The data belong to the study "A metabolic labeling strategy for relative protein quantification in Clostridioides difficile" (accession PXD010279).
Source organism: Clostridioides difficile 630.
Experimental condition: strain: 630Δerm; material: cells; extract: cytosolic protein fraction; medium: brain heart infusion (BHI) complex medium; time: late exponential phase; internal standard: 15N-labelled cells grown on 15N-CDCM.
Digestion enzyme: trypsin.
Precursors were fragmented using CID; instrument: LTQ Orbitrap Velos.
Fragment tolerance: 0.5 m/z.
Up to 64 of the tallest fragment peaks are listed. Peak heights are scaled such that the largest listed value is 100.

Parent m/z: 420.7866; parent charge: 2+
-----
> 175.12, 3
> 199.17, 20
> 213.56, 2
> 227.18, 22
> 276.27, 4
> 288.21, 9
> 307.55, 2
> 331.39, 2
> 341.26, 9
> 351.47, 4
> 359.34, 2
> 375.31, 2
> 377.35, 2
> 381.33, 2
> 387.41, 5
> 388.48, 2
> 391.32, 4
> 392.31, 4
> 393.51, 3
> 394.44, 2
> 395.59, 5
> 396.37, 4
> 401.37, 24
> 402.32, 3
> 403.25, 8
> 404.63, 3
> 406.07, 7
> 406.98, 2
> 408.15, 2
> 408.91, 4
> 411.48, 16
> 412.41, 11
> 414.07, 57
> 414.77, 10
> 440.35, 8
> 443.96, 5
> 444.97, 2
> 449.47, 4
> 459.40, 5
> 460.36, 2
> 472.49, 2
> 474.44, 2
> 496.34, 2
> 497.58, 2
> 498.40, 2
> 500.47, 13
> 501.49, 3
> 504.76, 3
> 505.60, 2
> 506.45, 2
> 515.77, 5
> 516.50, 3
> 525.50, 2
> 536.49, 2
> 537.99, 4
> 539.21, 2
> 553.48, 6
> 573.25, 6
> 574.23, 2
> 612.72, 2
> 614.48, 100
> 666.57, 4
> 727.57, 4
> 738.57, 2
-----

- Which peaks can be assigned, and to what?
  175.12 y1 +R | 288.21 y2 +I | 401.37 y3 +L | 500.47 y4 +V | 614.48 y5 +N | 727.57 y6 +L | 227.18 b2 +LL | 341.26 b3 +N | 440.35 b4 +V | 553.48 b5 +L | 666.57 b6 +I | 536.49 b5-NH3 | 199.17 a2 | 402.32 y3 isotope | 501.49 y4 isotope

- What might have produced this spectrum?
  LLNVLIR (prob. 0.98)

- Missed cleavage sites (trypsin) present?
  No missed cleavages.

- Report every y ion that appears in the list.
  y1, y2, y3, y4, y5 and y6.

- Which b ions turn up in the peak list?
  b2, b3, b4, b5 and b6.